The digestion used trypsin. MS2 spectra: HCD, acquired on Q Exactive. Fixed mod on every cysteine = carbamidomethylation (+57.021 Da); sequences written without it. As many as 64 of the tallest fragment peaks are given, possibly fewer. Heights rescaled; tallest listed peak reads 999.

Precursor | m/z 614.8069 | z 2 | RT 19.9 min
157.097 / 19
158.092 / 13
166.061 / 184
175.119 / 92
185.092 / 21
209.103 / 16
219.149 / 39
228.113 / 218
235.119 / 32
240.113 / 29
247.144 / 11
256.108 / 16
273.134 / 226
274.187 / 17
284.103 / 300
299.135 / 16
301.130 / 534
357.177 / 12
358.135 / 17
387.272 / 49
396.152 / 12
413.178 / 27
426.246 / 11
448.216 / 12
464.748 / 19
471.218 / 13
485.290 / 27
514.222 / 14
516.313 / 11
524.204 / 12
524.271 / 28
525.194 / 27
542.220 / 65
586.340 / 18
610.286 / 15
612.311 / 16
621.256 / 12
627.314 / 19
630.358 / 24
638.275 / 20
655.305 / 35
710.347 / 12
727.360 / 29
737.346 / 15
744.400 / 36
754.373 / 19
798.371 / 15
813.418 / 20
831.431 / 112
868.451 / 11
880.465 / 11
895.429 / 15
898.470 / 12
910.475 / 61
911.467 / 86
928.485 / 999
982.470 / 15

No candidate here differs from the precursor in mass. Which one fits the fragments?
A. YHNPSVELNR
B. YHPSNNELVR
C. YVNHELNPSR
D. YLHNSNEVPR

Select B (YHPSNNELVR). The number of matched b and y ions is 5 for A, 10 for B, 2 for C and 1 for D.

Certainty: 0.99
Annotation:
int PS-CO 157.097
y1-NH3+ 158.092
y1+ 175.119
int PS 185.092
int HP 235.119
a2+ 273.134
y2+ 274.187
int PSN 299.135
b2+ 301.130
int NEL 357.177
int NNE 358.135
y3+ 387.272
int PSNN 413.178
y8++ 464.748
int NNEL 471.218
y4+ 516.313
y9-H2O++ 524.271
int PSNNE 542.220
y5+ 630.358
int PSNNEL 655.305
y6+ 744.400
y7-H2O+ 813.418
y7+ 831.431
y8-H2O+ 910.475
y8-NH3+ 911.467
y8+ 928.485